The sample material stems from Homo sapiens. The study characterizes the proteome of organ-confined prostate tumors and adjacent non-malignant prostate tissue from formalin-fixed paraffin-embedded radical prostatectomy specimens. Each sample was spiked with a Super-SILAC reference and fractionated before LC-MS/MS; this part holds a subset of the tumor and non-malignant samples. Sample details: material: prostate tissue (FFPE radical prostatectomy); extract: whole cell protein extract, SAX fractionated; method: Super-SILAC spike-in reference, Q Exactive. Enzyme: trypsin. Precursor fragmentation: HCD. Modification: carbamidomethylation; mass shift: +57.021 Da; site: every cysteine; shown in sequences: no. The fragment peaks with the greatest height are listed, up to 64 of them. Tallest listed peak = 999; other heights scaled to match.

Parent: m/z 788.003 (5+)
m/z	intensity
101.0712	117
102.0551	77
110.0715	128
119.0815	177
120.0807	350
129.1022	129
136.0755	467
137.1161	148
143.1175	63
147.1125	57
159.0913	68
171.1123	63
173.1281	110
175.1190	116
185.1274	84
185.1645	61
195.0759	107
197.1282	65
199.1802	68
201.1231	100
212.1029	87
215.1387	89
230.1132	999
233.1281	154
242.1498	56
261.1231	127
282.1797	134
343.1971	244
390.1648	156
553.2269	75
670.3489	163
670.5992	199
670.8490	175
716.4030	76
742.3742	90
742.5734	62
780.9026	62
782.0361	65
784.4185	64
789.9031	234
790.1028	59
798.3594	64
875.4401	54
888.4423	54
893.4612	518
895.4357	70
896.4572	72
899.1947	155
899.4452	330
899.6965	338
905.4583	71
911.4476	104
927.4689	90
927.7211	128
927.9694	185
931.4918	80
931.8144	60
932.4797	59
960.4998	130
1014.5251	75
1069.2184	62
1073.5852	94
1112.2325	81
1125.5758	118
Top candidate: TQLPYEYYSLPFCQPSKITYKAENLGEVLRGDR
Assignment confidence: 60%
Measured neutral mass: 3934.979 Da
Annotation:
- Imm-Q, 101.0712
- Imm-E, 102.0551
- Imm-F, 120.0807
- Imm-Y, 136.0755
- y1, 175.1190
- b2-18, 212.1029
- b2, 230.1132
- b3, 343.1971
- int. PYE, 390.1648
- int. PYEY, 553.2269
- y23^3, 893.4612
- y26^3, 1014.5251
- y19^2, 1073.5852